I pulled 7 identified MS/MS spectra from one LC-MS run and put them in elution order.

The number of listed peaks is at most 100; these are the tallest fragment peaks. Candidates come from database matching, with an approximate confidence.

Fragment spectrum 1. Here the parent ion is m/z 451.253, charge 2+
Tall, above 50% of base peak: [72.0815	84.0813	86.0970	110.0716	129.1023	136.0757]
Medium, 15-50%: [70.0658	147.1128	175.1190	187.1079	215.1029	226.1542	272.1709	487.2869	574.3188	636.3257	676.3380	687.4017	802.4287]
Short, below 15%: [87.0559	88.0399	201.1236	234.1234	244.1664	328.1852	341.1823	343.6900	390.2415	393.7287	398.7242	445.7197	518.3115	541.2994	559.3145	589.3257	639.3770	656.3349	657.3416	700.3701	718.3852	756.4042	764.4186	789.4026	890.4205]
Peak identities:
- 147.1128: y1
- 487.2869: y4
- 574.3188: y5
- 687.4017: y6
- 802.4287: y7
- 215.1029: b2
- 328.1852: b3
- 129.1023: y1-H2O
- 187.1079: a2
- 201.1236: internal LS
- 226.1542: internal PK
- 341.1823: internal PKD
- 70.0658: immonium P
- 72.0815: immonium V
- 84.0813: immonium K-NH3
- 86.0970: immonium L/I
- 88.0399: immonium D
Possible peptides:
1) VDLSPKDK (0.99)

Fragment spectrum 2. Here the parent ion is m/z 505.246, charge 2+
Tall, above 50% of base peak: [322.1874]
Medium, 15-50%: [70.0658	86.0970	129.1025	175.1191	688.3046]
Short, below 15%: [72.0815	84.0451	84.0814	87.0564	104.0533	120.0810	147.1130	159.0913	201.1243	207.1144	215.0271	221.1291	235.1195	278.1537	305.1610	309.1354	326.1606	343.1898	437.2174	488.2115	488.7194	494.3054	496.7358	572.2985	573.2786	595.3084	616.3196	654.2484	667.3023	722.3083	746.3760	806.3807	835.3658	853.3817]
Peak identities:
- 175.1191: y1
- 322.1874: y2
- 437.2174: y3
- 667.3023: y5
- 343.1898: b2
- 573.2786: b4
- 688.3046: b5
- 835.3658: b6
- 305.1610: y2-NH3
- 806.3807: y6-NH3
- 326.1606: b2-NH3
- 496.7358: p-NH3 2+
- 84.0451: immonium E-H2O
- 120.0810: immonium F
- 159.0913: immonium W
Possible peptides:
1) WRTEDFR (0.95)

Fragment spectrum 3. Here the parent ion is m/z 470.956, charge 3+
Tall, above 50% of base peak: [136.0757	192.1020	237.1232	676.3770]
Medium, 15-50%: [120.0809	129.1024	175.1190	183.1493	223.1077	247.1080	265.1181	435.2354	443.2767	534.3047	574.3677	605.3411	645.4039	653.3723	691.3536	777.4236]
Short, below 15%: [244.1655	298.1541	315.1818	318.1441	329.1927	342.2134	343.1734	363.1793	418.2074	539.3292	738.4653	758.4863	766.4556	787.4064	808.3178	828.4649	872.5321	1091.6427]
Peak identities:
- 574.3677: y5
- 645.4039: y6
- 758.4863: y7
- 872.5321: y8
- 329.1927: b3
- 539.3292: b5
- 653.3723: b6
- 766.4556: b7
- 129.1024: y1-H2O
- 738.4653: a7
Possible peptides:
1) RATPINLASAIRK (0.90)
Likely interfering peptide: YTAAVPYR (2+), giving y1 175.1190, b2 265.1181, y3 435.2354, y4 534.3047, y5 605.3411, y6 676.3770, y7 777.4236

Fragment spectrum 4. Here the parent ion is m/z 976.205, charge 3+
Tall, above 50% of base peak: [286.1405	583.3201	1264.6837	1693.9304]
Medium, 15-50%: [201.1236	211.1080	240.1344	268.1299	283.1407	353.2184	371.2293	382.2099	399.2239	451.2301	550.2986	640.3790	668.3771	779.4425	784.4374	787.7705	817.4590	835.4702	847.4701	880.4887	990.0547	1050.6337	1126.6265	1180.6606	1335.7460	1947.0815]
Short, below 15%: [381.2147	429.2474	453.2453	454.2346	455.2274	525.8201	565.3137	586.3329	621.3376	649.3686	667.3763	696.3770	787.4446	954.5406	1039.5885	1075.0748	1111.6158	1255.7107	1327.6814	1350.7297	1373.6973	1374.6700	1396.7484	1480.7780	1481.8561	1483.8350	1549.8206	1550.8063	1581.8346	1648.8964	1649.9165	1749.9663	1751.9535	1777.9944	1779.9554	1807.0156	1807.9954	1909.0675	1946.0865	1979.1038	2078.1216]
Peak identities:
- 429.2474: y4
- 583.3201: y6
- 779.4425: y8
- 880.4887: y9
- 1126.6265: y11
- 1481.8561: y14
- 1693.9304: y16
- 847.4701: y16 2+
- 1807.0156: y17
- 954.5406: y18 2+
- 1979.1038: y19
- 990.0547: y19 2+
- 1039.5885: y20 2+
- 1180.6606: y23 2+
- 286.1405: b3
- 399.2239: b4
- 211.1080: b2-H2O
- 268.1299: b3-H2O
- 381.2147: b4-H2O
- 201.1236: a2
- 371.2293: a4
- 283.1407: internal APN
- 382.2099: internal PNAV
- 451.2301: internal PAPNA
- 453.2453: internal PNAVA
- 550.2986: internal PAPNAV
Possible peptides:
1) EVGIPAPNAVATLPDNIKFVTPVPGPQGK (0.99)

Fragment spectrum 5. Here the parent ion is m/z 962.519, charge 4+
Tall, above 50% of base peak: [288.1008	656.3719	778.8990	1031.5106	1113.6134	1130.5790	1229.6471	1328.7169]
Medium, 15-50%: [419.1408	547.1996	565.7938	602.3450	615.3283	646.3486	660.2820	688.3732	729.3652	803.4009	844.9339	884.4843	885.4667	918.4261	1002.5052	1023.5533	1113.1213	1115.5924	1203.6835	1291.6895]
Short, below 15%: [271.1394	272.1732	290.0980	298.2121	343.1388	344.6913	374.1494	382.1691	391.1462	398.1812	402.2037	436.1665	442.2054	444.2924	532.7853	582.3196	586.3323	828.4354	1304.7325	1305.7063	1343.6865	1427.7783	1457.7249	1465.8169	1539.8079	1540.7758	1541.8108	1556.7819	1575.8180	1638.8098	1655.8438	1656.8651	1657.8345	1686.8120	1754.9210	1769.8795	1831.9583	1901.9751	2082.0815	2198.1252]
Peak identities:
- 444.2924: y4
- 656.3719: y6
- 884.4843: y8
- 1304.7325: y12
- 1831.9583: y17
- 1023.5533: y19 2+
- 1115.5924: y30 3+
- 532.7853: b9 2+
- 582.3196: b10 2+
- 1291.6895: b11
- 646.3486: b11 2+
- 844.9339: b14 2+
Possible peptides:
1) IELFGRPHNVQPNWITLGNQLDGIHLLDPDVVAR (0.90)

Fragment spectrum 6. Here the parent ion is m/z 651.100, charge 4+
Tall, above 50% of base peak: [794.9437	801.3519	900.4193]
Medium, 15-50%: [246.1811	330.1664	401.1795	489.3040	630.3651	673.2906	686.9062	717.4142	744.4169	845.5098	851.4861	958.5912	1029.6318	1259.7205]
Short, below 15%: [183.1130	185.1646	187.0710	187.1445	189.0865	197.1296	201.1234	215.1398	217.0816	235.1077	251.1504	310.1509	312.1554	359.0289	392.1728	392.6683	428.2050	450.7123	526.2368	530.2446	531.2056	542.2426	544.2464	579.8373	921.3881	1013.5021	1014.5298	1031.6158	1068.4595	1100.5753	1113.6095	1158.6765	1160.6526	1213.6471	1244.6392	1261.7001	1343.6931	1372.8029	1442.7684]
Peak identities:
- 246.1811: y2
- 489.3040: y5
- 717.4142: y7
- 845.5098: y8
- 958.5912: y9
- 1029.6318: y10
- 1158.6765: y11
- 579.8373: y11 2+
- 1259.7205: y12
- 630.3651: y12 2+
- 1372.8029: y13
- 686.9062: y13 2+
- 744.4169: y14 2+
- 794.9437: y15 2+
- 851.4861: y16 2+
- 310.1509: b3
- 544.2464: b5
- 673.2906: b6
- 801.3519: b7
- 401.1795: b7 2+
- 900.4193: b8
- 450.7123: b8 2+
- 1013.5021: b9
- 526.2368: b5-H2O
- 392.1728: b7-H2O 2+
- 392.6683: b7-NH3 2+
- 187.1445: internal LT-CO
- 189.0865: internal TD-CO
- 197.1296: internal LT-H2O
- 215.1398: internal LT
- 217.0816: internal TD
- 235.1077: internal SF
- 312.1554: internal LTD-H2O
- 330.1664: internal LTD
Possible peptides:
1) TAHSFEQVLTDITEAIKLDSGVVK (0.99)

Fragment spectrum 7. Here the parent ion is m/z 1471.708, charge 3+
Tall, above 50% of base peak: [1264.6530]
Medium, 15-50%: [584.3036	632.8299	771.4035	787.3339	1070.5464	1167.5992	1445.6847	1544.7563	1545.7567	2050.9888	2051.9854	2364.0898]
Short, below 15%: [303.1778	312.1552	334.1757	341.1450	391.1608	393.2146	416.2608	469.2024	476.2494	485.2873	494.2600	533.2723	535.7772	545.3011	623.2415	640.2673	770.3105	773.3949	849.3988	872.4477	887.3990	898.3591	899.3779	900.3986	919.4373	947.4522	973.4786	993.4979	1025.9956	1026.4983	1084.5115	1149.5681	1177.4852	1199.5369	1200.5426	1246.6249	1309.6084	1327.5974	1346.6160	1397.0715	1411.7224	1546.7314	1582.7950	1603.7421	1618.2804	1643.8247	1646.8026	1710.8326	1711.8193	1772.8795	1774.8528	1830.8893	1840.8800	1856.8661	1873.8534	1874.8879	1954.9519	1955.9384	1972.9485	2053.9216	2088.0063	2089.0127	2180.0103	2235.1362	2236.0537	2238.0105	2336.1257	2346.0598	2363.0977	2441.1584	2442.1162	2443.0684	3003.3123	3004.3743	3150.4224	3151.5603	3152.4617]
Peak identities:
- 303.1778: y3
- 416.2608: y4
- 545.3011: y5
- 771.4035: y7
- 872.4477: y8
- 1070.5464: y10
- 535.7772: y10 2+
- 1167.5992: y11
- 584.3036: y11 2+
- 1264.6530: y12
- 632.8299: y12 2+
- 1411.7224: y13
- 1582.7950: y15
- 1710.8326: y16
- 2050.9888: y19
- 1025.9956: y19 2+
- 2441.1584: y22
- 334.1757: b3
- 533.2723: b5
- 947.4522: b8
- 1084.5115: b9
- 1199.5369: b10
- 1346.6160: b11
- 1445.6847: b12
- 1544.7563: b13
- 1643.8247: b14
- 1772.8795: b15
- 2088.0063: b18
- 1856.8661: b16-NH3
- 1954.9519: b17-H2O
- 1955.9384: b17-NH3
- 1711.8193: b30-H2O 2+
- 341.1450: internal PNE
- 391.1608: internal DFQ
- 393.2146: internal PPPT
- 469.2024: internal QPNE
- 476.2494: internal YAQI
- 494.2600: internal PPPTT
- 640.2673: internal PNEQGN
- 1026.4983: y19 2+ 13C
- 1200.5426: b10 13C
- 1545.7567: b13 13C
- 2051.9854: y19 13C
- 2089.0127: b18 13C
Possible peptides:
1) VAYAQIDWHDFVVVETVDFQPNEQGNFPPPTTPEELGAR (0.99)

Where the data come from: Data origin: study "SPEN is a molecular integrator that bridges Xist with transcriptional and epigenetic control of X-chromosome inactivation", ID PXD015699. Sampled organism(s): Mus musculus. Experimental condition: material: nuclear extract; extract: GFP-trap immunoprecipitate. The proteins underwent trypsin digestion. Which instrument and fragmentation? Q Exactive HF-X and HCD.